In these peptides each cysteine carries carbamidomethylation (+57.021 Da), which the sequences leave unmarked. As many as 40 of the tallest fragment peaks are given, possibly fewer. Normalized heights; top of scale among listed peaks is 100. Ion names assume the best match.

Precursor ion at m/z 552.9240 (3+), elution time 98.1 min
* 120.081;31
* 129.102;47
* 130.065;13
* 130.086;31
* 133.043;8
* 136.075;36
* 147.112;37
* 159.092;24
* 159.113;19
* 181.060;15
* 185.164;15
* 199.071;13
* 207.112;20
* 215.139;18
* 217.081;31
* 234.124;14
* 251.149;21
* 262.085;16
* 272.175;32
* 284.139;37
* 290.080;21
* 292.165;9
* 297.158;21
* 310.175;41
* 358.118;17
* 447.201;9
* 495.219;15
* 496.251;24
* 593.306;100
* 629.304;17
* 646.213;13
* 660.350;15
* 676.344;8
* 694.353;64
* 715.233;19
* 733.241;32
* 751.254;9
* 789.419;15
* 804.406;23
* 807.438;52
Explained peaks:
y1 +K 147.112
y2 +Y 310.175
y3 +W 496.251
y4 +P 593.306
y4²⁺ 297.158
y5 +T 694.353
y6 +L 807.438
b2 +CE 290.080
b7 751.254
y1-H2O 129.102
y1-NH3 130.086
y2-H2O 292.165
y5-H2O 676.344
b6-H2O 646.213
b7-H2O 733.241
a1 133.043
a2 262.085
internal TD-H2O 199.071
internal LT 215.139
internal TD 217.081
internal PW 284.139
internal PWY 447.201
immonium Y 136.075
immonium W 159.092
Interpretation: CETDGTSVLTPWYK
Reliability: 0.99
Calculated monoisotopic mass: 1655.7501 Da | Mass error: +0.0 ppm | Matched intensity: 70% | Backbone bonds with an ion: 8 of 13 | Protein: Nuclear cap-binding protein subunit 1 (NCBP1, Q09161) | Location: 728-741 | Taxon: Homo sapiens | Observed mass: 1655.750 Da | Order not shown by the fragments: C1-E2, T3-S7

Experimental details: The biological material was derived from Homo sapiens. Experimental condition: strain: K562; treatment: none (nuclear proteome); extract: nuclear extract, FASP digest; method: label-free, SAX fractionation; fraction: SAX pH 4. Cleavage enzyme: trypsin. Fragmented by HCD.